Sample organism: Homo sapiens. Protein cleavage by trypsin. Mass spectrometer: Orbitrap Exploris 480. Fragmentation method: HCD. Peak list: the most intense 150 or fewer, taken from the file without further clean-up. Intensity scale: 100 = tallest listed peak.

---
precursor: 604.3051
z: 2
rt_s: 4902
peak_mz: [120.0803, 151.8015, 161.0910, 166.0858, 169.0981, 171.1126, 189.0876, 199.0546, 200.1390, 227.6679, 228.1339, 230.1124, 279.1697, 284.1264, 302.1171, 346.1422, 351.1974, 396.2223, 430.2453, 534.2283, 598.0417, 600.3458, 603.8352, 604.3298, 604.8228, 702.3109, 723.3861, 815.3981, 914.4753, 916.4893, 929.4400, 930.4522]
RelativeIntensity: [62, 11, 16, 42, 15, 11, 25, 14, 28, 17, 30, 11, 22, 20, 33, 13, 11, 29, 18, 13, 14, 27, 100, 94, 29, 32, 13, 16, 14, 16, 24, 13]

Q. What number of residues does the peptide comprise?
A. Peptide length = 11 residues.

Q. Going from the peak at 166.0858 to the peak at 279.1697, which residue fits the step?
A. A residue mass of 113.0841, that of leucine or isoleucine (L/I), matches the observed gap of 113.0839.

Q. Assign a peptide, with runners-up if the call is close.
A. STMVDPAINLF
Probability: 0.99

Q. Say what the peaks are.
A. 120.08 imm. F; 161.09 a2; 166.09 y1; 169.10 internal PA; 189.09 b2; 200.14 internal IN-28; 228.13 internal IN; 279.17 y2; 284.13 internal DPA; 302.12 b3-18; 346.14 internal MVD; 396.22 internal PAIN; 534.23 b5; 702.31 b7; 815.40 b8; 929.44 b9